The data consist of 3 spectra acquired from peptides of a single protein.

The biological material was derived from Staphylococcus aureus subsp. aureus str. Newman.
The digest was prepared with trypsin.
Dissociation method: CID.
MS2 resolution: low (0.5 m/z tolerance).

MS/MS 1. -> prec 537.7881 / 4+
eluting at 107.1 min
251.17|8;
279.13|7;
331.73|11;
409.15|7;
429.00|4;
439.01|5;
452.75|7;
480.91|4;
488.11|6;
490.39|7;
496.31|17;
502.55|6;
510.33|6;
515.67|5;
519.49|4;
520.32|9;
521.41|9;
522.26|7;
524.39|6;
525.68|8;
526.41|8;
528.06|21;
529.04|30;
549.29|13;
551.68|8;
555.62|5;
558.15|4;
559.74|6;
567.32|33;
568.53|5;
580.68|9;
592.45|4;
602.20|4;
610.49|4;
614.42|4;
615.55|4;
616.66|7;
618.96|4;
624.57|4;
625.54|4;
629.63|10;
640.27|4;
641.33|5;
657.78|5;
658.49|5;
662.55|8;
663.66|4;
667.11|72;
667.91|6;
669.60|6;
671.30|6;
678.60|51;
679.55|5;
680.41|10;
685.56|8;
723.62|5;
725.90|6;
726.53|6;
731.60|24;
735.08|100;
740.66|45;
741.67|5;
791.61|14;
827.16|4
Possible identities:
  EKANELLKDNAELIASFSR - near certain
Matched peaks: 735.08 -> b13(2+), 678.60 -> b12(2+), 567.32 -> y5, 528.06 -> b14(3+), 496.31 -> y4, 791.61 -> b14(2+), 549.29 -> y5-18, 680.41 -> y6, 521.41 -> b9(2+), 580.68 -> b16(3+), 551.68 -> b15(3+), 685.56 -> b6

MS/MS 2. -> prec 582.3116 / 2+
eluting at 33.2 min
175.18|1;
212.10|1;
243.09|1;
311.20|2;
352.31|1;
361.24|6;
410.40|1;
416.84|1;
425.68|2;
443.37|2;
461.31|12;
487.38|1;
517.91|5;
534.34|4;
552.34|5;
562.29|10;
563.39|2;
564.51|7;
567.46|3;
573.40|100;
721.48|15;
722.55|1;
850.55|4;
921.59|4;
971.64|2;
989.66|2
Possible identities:
  ELAEHPNVVR - near certain
Matched peaks: 573.40 -> prec-18(2+), 721.48 -> y6, 461.31 -> y8(2+), 562.29 -> b5-18, 361.24 -> y6(2+), 517.91 -> y9(2+), 552.34 -> a5, 850.55 -> y7, 921.59 -> y8, 567.46 -> y5-17, 989.66 -> b9, 425.68 -> y7(2+), 563.39 -> b5-18 iso1, 487.38 -> y4, 722.55 -> y6 iso1, 175.18 -> y1

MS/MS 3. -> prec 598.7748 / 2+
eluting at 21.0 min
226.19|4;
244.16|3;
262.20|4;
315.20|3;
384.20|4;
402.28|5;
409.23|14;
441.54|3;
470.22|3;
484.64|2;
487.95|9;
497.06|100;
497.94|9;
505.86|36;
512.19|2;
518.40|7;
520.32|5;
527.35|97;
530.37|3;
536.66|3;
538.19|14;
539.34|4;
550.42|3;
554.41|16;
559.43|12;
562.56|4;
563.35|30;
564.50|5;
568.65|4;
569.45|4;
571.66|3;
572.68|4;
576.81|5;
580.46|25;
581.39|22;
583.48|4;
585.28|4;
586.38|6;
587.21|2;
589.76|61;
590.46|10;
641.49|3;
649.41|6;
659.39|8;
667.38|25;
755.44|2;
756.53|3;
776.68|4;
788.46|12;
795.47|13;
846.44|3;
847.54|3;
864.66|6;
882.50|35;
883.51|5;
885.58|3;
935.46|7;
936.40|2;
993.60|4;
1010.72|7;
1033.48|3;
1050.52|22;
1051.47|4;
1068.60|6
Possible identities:
  ADQSKEEFDK - near certain
Matched peaks: 497.06 -> y8-18(2+), 589.76 -> prec-18(2+), 505.86 -> y8(2+), 882.50 -> y7, 563.35 -> y9(2+), 667.38 -> y5, 1050.52 -> b9, 554.41 -> y9-18(2+), 409.23 -> y3, 538.19 -> y4, 795.47 -> y6, 788.46 -> b7, 659.39 -> b6, 935.46 -> b8, 649.41 -> y5-18, 402.28 -> b4, 883.51 -> y7 iso1, 520.32 -> y4-18, 262.20 -> y2, 1051.47 -> b9 iso1, 384.20 -> b4-18, 539.34 -> y4 iso1, 993.60 -> y8-17, 315.20 -> b3, 530.37 -> b5, 244.16 -> y2-18, 1033.48 -> b9-17, 936.40 -> b8 iso1

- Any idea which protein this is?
  Fructose-bisphosphate aldolase class 1 (fda, A6QK93).

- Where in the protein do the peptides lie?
  ELAEHPNVVR (224-233), EKANELLKDNAELIASFSR (244-262), ADQSKEEFDK (270-279).

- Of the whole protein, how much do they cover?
  A total of 39 of 296 residues (13%).